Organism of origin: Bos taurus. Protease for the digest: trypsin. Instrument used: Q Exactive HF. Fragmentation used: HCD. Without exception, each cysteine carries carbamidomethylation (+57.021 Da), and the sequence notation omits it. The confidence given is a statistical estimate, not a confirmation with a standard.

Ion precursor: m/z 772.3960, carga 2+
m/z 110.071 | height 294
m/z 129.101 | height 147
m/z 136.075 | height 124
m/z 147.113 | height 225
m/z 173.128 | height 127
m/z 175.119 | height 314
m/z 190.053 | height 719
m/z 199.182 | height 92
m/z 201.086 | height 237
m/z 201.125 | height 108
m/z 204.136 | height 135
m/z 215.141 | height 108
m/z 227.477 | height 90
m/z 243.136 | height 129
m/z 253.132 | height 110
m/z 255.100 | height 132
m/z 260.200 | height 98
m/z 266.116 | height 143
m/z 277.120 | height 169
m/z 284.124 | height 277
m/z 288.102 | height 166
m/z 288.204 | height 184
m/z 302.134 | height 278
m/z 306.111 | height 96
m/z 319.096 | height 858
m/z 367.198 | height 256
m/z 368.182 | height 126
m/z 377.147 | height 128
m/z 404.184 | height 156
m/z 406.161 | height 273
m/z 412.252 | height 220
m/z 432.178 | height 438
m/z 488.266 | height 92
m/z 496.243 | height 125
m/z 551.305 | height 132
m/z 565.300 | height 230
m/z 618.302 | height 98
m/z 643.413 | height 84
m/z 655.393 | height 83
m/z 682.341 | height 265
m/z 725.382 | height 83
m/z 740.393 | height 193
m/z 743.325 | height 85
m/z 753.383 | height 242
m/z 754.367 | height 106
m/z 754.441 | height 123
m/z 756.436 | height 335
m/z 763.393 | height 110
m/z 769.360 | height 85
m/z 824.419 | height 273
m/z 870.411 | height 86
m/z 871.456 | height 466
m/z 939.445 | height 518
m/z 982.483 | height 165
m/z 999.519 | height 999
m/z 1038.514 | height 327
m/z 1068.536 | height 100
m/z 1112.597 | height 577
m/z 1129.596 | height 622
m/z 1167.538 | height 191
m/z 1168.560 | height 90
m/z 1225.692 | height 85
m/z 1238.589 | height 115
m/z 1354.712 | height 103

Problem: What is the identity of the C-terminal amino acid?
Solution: K = lysine.

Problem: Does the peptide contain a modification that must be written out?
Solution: Yes. Modification(s): acetylation on the N-terminus and oxidation on M1.

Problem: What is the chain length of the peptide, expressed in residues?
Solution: 13 residues.

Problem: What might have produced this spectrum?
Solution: [Acetyl]-M[Oxidation]ELIQDTSRPPAK 99%

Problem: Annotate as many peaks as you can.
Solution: 129.10: y1-H2O | 147.11: y1 | 190.05: b1 | 201.13: y2-NH3 | 319.10: b2 | 368.18: b3-CH4SO | 404.18: a3 | 412.25: y4 | 432.18: b3 | 655.39: y6 | 740.39: prec-CH4SO²⁺ | 756.44: y7 | 763.39: prec-H2O²⁺ | 871.46: y8 | 982.48: y9-NH3 | 999.52: y9 | 1068.54: b9-CH4SO | 1112.60: y10 | 1225.69: y11 | 1354.71: y12